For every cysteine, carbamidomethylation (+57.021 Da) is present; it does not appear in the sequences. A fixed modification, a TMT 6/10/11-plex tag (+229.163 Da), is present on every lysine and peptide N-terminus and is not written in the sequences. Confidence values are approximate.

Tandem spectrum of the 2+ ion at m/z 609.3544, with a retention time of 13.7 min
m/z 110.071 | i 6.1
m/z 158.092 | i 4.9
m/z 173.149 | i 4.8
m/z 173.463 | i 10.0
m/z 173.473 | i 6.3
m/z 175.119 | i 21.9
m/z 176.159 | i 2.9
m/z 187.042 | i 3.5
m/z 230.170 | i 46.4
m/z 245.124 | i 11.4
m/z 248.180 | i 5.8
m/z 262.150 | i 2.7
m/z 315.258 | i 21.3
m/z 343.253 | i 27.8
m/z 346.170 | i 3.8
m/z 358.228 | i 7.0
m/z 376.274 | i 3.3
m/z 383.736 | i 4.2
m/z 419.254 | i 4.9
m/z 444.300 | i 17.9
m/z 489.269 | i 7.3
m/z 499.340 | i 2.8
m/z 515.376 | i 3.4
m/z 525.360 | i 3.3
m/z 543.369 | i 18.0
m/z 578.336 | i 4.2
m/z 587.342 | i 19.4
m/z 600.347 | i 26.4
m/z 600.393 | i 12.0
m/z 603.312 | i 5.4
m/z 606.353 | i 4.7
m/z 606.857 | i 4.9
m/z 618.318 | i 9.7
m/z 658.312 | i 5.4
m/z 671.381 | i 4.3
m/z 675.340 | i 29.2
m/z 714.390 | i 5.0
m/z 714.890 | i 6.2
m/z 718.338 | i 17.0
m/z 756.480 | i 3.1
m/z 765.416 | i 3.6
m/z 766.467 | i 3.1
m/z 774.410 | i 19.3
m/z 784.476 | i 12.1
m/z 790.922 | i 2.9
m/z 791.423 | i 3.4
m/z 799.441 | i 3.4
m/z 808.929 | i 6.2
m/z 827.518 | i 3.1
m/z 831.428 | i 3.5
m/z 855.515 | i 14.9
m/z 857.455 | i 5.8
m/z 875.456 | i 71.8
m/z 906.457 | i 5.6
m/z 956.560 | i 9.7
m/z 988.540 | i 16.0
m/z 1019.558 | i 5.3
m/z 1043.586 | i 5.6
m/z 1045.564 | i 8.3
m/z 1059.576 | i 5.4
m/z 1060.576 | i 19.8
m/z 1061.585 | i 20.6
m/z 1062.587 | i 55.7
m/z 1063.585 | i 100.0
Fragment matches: y(1) (175.119), y(2) (262.150), y(6) (618.318), y(7) (675.340), y(8) (774.410), y(9) (875.456), b(1) (343.253), b(2) (444.300), b(3) (543.369), b(4) (600.393), b(6) (784.476), b(7) (855.515), b(8) (956.560), b(9) (1043.586), y(1)-17 (158.092), y(2)-17 (245.124), y(3)-17 (346.170), y(7)-17 (658.312), b(3)-18 (525.360), b(6)-18 (766.467), a(1) (315.258), a(3) (515.376), a(6) (756.480), a(7) (827.518), parent-18^2 (600.347), whole tag (230.170)
Candidate: ITVGPSATSR 99%
Mods: only the fixed ones
Elemental formula: C49[13C]4H93N14[15N]O17
Calculated monoisotopic mass: 1216.6978 Da
Mass error: -2.9 ppm
Explained intensity: 50%
Bond coverage: 8 of 9
Taxon: Chaetomium thermophilum
Precursor neutral mass: 1216.694 Da

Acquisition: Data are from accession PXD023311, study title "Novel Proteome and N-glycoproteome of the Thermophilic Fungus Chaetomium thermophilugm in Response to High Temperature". The specimen is from Thermochaetoides thermophila. Conditions of this sample: strain: CGMCC 3.17990; material: mycelium; medium: CCM medium; time: 3 days growth; temperature: 30, 50 and 55 °C mixed in one TMT set; fraction: 6. Protease used: trypsin. Instrument and fragmentation method: Q Exactive Plus, HCD.